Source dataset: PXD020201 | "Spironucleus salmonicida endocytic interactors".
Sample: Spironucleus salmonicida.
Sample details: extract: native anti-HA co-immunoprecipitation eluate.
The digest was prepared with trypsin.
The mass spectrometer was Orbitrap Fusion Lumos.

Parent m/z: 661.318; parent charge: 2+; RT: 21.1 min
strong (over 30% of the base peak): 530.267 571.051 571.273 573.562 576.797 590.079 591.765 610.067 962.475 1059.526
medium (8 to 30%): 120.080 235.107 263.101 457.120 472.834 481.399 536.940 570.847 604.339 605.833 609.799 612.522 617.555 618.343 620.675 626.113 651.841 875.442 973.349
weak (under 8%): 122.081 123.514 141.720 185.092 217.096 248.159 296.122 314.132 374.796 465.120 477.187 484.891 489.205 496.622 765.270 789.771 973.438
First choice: FDPSEQLEQTK
Confidence: near certain
Alternatives: none close
Measured neutral mass: 1320.621 Da; Order not shown by the fragments: F1-D2, E5-Q6, L7-Q9, T10-K11
Matched peaks:
- F immonium, 120.080
- a2, 235.107
- y2, 248.159
- b2, 263.101
- internal-PSE-H2O, 296.122
- internal-PSE, 314.132
- y9++, 530.267
- y5, 618.343
- y7, 875.442
- y8, 962.475
- y9, 1059.526